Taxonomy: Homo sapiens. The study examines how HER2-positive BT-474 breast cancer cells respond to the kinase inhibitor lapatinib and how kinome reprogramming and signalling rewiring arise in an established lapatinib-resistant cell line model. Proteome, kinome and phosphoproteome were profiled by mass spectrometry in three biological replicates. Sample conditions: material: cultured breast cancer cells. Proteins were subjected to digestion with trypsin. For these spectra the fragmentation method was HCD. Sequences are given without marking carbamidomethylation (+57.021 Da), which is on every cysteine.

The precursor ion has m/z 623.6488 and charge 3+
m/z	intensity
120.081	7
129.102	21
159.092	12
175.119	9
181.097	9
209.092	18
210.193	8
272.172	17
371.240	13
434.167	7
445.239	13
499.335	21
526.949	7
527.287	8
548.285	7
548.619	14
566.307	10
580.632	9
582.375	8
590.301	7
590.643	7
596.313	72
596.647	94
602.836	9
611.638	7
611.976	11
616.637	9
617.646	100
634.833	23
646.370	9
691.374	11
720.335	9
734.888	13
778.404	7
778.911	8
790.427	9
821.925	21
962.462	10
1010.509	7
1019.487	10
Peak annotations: 175.119 y1, 272.172 y2, 371.240 y3, 499.335 y4, 646.370 y5, 445.239 y7(2+), 566.307 y9(2+), 634.833 y10(2+), 691.374 y11(2+), 734.888 y12(2+), 778.404 y13(2+), 821.925 y14(2+), 548.285 y14(3+), 580.632 y15(3+), 582.375 y5-CH4SO, 602.836 y10-CH4SO(2+), 209.092 b2-H2O, 720.335 b7-H2O, 962.462 b9-H2O, 1019.487 b10-H2O, 617.646 precursor-H2O(3+), 159.092 W immonium, 778.911 y13(2+) iso1
Proposed peptide: EPSSSLHLEGWM[Oxidation]KVPR
Confidence in the match: near certain, 99%
Elemental formula: C82H129N23O25S
Calculated mass: 1867.9251 Da
Share of listed intensity explained: 55%
Protein: Citron Rho-interacting kinase (CIT, O14578)
Position in protein: 1439-1454
Protein's organism: Homo sapiens